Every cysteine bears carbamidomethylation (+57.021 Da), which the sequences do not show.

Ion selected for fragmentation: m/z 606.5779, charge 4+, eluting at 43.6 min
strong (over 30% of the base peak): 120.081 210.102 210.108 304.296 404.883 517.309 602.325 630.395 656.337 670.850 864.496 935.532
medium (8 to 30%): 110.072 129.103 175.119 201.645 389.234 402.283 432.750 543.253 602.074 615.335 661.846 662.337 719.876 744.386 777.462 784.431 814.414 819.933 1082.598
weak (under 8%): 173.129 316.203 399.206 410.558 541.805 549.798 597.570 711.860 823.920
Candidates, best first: {"EREQIKSLNNQFASFIDKVR isolated at M+1": "90%"}
Molecular formula: C106H172N32O33 | Bond coverage: 14 of 19 | Protein: Keratin, type II cytoskeletal 1 (KRT1, P04264) | Position in protein: 180-199 | Neutral mass: 2422.282 Da (M+1 peak) | Order not shown by the fragments: E1-Q4, S7-L8, K18-V19
Peak labels: Imm-F = 120.081, y5 = 630.395, y7 = 864.496, y4 = 517.309, b5 = 656.337, b11^2 = 670.850, y8 = 935.532, p-NH3^4+i = 602.325, b10^3 = 404.883, p-NH3^4 = 602.074, y7^2 = 432.750, y6 = 777.462, b12^2 = 744.386, y14^2 = 819.933, y6^2 = 389.234, y3 = 402.283, y9 = 1082.598, b6 = 784.431, y1 = 175.119, y12^2 = 719.876, b4 = 543.253, b11-NH3^2 = 662.337, b14-H2O^2 = 814.414, y3^2 = 201.645, b11-H2O^2 = 661.846, b9^2 = 549.798, y9^2 = 541.805

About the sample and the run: Taxon: Homo sapiens. Proteolysis: trypsin. Peptide fragmentation: HCD.